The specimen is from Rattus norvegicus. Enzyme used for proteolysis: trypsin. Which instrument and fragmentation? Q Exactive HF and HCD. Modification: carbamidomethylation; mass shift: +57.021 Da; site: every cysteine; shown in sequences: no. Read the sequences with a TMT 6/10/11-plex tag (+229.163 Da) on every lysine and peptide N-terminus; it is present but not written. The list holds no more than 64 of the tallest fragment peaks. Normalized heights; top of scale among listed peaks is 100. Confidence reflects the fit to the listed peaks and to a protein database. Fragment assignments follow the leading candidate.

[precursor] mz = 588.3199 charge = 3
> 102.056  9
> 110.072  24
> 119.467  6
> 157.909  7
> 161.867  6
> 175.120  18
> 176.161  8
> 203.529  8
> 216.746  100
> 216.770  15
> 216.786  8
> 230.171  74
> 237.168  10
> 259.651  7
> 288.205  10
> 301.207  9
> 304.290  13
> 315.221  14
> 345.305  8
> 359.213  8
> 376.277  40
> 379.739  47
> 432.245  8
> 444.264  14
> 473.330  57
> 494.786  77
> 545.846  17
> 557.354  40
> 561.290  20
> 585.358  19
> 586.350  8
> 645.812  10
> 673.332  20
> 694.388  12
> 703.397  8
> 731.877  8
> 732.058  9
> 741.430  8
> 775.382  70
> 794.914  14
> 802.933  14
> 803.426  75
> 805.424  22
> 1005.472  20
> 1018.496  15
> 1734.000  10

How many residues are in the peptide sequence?
Residues: 11.

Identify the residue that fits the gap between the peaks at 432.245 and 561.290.
With a residue mass of 129.043, glutamate (E) matches the gap of 129.045.

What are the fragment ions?
376.28  y(1)+
473.33  y(2)+
237.17  y(2)++
315.22  y(3)++
379.74  y(4)++
444.26  y(5)++
494.79  y(6)++
731.88  y(10)++
301.21  b(1)+
432.25  b(2)+
561.29  b(3)+
775.38  b(5)+
1005.47  b(7)+
645.81  b(9)++
102.06  Imm-E
230.17  intact tag

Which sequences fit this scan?
AMEVDTEERPK - very high, 99%